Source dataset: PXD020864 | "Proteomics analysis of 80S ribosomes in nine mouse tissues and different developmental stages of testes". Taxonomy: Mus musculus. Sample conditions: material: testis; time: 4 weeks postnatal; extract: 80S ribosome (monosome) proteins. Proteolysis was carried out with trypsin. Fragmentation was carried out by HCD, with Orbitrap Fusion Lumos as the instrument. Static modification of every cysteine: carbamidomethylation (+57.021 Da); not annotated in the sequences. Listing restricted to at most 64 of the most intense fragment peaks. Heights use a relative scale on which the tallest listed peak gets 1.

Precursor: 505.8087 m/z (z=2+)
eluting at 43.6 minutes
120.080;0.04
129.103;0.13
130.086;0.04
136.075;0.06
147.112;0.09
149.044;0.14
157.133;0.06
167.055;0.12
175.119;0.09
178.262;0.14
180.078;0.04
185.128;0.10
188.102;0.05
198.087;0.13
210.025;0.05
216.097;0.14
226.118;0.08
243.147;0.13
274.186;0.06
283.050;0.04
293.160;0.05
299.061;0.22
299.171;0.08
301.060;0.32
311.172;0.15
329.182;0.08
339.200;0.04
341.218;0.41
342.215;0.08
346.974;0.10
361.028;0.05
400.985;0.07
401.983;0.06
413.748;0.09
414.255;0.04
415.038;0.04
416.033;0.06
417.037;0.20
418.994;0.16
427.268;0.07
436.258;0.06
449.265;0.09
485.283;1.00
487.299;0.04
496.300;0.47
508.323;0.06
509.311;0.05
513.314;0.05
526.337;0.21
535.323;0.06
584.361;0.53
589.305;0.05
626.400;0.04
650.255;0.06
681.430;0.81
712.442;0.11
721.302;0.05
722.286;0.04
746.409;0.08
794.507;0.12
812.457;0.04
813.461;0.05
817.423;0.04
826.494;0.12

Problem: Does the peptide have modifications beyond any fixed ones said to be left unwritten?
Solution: No modification to report.

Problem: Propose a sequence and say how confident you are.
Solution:
1) LANKVPAAAR (secure)

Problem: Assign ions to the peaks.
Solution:
y5+: 485.283
y6+: 584.361
b5+: 526.337
PAAA internal: 311.172
y5++: 243.147
y8+: 826.494
y7+: 712.442
b2+: 185.128
y8++: 413.748
y9++: 449.265
y1+: 175.119
b3+: 299.171
NKV internal: 342.215
b4+: 427.268
b5-H2O+: 508.323
a2+: 157.133
b5-NH3+: 509.311
b7-NH3++: 339.200

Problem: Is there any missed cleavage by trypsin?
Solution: Yes: after K4 (1 in all).